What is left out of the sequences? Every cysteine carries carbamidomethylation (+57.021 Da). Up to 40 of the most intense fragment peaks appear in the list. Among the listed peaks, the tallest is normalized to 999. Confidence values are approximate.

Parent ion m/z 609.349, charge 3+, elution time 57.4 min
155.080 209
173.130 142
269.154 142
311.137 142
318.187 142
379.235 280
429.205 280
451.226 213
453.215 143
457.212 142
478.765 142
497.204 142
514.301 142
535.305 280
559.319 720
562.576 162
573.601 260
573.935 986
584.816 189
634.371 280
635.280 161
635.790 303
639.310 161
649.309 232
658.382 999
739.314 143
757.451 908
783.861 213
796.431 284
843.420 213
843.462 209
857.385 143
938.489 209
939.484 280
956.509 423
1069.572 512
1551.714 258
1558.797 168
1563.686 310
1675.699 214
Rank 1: LSTIQNADLIVVIQNGK
Certainty: good, 90%
Molecular formula: C80H140N22O26 | Calculated monoisotopic mass: 1825.0309 Da | Intensity explained: 43% | Cleavages seen: 5 of 16 | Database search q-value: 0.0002 | Protein match: ATP-dependent translocase ABCB1 (Abcb1a, P21447) | Residues: 1230-1246 | Organism: Mus musculus | Order not fixed by the main ion series: L1-D8, I13-K17
Assignments:
y5: 559.319
y6: 658.382
y7: 757.451
y7^2: 379.235
b8: 843.420
b9: 956.509
b10: 1069.572
y4-NH3: 429.205
b9-H2O: 938.489
b9-NH3: 939.484
a2: 173.130

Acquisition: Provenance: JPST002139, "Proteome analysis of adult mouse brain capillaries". In terms of species, the sample is from Mus musculus. Sample conditions: time: adult. Digestion: trypsin. Source instrument: TripleTOF 5600.